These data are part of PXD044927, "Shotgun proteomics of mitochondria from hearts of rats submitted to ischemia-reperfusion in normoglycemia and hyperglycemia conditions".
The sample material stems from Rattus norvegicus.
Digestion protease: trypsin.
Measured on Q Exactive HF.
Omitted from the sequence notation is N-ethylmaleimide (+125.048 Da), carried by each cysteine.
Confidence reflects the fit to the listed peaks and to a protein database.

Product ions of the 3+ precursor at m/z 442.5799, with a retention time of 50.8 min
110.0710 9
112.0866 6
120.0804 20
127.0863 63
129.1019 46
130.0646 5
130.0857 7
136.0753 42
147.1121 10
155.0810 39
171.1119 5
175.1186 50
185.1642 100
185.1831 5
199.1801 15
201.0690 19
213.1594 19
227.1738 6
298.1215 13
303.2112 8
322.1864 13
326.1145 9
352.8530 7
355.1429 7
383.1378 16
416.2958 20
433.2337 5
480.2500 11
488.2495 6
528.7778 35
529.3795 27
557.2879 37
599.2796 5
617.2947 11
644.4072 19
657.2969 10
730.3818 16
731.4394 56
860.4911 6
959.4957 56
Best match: VLGPCSDILKR
ID confidence: firm
Monoisotopic mass: 1324.7173 Da; Mass error: +0.4 ppm; Explained intensity: 72%; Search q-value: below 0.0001; Measured neutral mass: 1324.718 Da
Fragment annotation:
110.0710 9 unknown
112.0866 6 imm(R-NH3)
120.0804 20 unknown
127.0863 63 GP-CO internal
129.1019 46 unknown
130.0646 5 unknown
130.0857 7 unknown
136.0753 42 unknown
147.1121 10 unknown
155.0810 39 GP internal
171.1119 5 LG internal
175.1186 50 y1
185.1642 100 a2
185.1831 5 unknown
199.1801 15 IL-CO internal
201.0690 19 unknown
213.1594 19 b2
227.1738 6 IL internal
298.1215 13 PC-CO internal
303.2112 8 y2
322.1864 13 unknown
326.1145 9 PC internal
352.8530 7 y8^3
355.1429 7 unknown
383.1378 16 GPC internal
416.2958 20 y3
433.2337 5 unknown
480.2500 11 y7^2
488.2495 6 unknown
528.7778 35 y8^2
529.3795 27 y4
557.2879 37 y9^2
599.2796 5 unknown
617.2947 11 unknown
644.4072 19 y5
657.2969 10 unknown
730.3818 16 unknown
731.4394 56 y6
860.4911 6 unknown
959.4957 56 y7